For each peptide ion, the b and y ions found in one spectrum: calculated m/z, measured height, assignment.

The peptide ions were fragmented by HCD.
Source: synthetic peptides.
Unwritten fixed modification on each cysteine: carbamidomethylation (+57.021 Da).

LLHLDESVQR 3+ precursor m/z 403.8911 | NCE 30
175.12: 35.0 y1
201.63: 4.0 y3++
227.18: 2.0 b2
245.14: 1.0 y4++
296.68: 8.0 b5++
303.18: 100.0 y2
361.20: 3.0 b6++
364.23: 40.0 b3
367.18: 1.0 y6++
402.25: 52.0 y3
404.71: 3.0 b7++
477.32: 7.0 b4
489.28: 41.0 y4
492.25: 16.0 y8++
548.79: 6.0 y9++
592.35: 18.0 b5
618.32: 10.0 y5
721.39: 13.0 b6
733.35: 10.0 y6
808.42: 8.0 b7
846.43: 17.0 y7

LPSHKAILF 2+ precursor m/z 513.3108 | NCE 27
166.09: 34.0 y1
211.14: 12.0 b2
279.17: 30.0 y2
298.18: 3.0 b3
317.69: 3.0 b6++
374.23: 36.0 b7++
408.24: 10.0 y7++
430.77: 61.0 b8++
435.24: 2.0 b4
456.77: 100.0 y8++
563.33: 3.0 b5
591.39: 5.0 y5
634.37: 15.0 b6
728.45: 6.0 y6
747.45: 47.0 b7
815.48: 24.0 y7
860.54: 16.0 b8
912.53: 11.0 y8

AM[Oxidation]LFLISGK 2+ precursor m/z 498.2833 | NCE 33
147.11: 22.0 y1
204.13: 24.0 y2
219.08: 75.0 b2
291.17: 89.0 y3
332.16: 21.0 b3
389.25: 1.0 y7++
404.25: 43.0 y4
462.76: 4.0 y8++
479.23: 5.0 b4
517.33: 39.0 y5
592.32: 3.0 b5
664.40: 69.0 y6
777.49: 100.0 y7
924.52: 2.0 y8

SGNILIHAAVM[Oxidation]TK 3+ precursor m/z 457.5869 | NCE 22
145.06: 35.0 b2
248.16: 1.0 y2
259.10: 26.0 b3
368.21: 3.0 b7++
372.19: 9.0 b4
387.20: 37.0 y7++
395.20: 2.0 y3
443.74: 52.0 y8++
485.27: 3.0 b5
494.26: 4.0 y4
500.29: 99.0 y9++
556.83: 72.0 y10++
565.30: 9.0 y5
613.85: 100.0 y11++
636.34: 22.0 y6
642.36: 66.0 y12++
735.41: 5.0 b7
773.40: 17.0 y7
886.48: 6.0 y8
999.57: 3.0 y9

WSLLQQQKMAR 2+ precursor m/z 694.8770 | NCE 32
175.12: 24.0 y1
246.16: 16.0 y2
274.12: 33.0 b2
377.20: 23.0 y3
387.20: 21.0 b3
445.24: 10.0 y7++
500.29: 8.0 b4
501.78: 33.0 y8++
505.29: 20.0 y4
558.32: 49.0 y9++
572.30: 2.0 b9++
601.84: 51.0 y10++
628.35: 4.0 b5
633.35: 33.0 y5
756.40: 3.0 b6
761.41: 63.0 y6
884.46: 2.0 b7
889.47: 100.0 y7
1002.55: 66.0 y8
1115.64: 29.0 y9
1143.60: 2.0 b9
1202.67: 25.0 y10
1214.64: 5.0 b10

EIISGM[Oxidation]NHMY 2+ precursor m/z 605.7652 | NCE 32
182.08: 8.0 y1
243.13: 56.0 b2
313.12: 3.0 y2
356.22: 3.0 b3
384.64: 2.0 y6++
428.16: 8.0 y7++
443.25: 1.0 b4
450.18: 20.0 y3
484.70: 5.0 y8++
564.22: 10.0 y4
711.26: 6.0 y5
768.28: 38.0 y6
855.31: 100.0 y7
968.40: 42.0 y8